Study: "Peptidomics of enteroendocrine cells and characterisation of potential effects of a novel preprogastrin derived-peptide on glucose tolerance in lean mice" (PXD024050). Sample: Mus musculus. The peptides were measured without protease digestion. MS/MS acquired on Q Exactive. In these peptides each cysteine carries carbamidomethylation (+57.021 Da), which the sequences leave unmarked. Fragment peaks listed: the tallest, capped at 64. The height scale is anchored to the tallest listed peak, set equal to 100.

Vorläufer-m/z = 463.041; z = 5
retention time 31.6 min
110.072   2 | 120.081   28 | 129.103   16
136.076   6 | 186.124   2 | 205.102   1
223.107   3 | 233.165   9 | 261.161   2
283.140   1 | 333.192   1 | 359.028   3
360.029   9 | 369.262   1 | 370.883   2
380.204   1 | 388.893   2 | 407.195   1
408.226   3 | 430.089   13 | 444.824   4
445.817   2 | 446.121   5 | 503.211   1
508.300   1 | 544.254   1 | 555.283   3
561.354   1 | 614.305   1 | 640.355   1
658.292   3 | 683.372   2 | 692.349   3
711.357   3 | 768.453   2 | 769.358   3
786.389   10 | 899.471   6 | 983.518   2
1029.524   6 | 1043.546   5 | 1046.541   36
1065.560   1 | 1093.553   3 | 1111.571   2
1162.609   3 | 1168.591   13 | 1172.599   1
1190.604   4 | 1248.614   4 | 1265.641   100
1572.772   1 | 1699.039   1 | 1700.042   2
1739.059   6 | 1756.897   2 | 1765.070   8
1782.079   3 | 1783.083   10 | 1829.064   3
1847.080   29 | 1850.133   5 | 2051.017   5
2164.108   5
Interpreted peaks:
223.107 → y2
408.226 → y4
692.349 → y6
983.518 → y8
1111.571 → y9
1168.591 → y10
1265.641 → y11
2051.017 → y17
2164.108 → y18
261.161 → b2
640.355 → b5
768.453 → b6
1046.541 → b8
1756.897 → b14
333.192 → y3-H2O
1248.614 → y11-NH3
186.124 → b3-H2O 2+
1029.524 → b8-NH3
233.165 → a2
283.140 → int(PGQ)
380.204 → int(KNH)
407.195 → int(KYD)
508.300 → int(KNHK)
544.254 → int(HKYD)
711.357 → int(PGQKYH)
110.072 → immonium H
120.081 → immonium F
136.076 → immonium Y
Sequence: FLKNHKYDPGQKYHFGKFG
ID confidence: near certain, 99%
Other possibilities: n/a
Modifications: none
Formula: C111H155N29O26
Monoisotopic mass: 2310.1698 Da
Bond coverage: 12 of 18
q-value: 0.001
Order taken from the database: K3-H5, Y7-D8, K12-Y13, G16-K17, F18-G19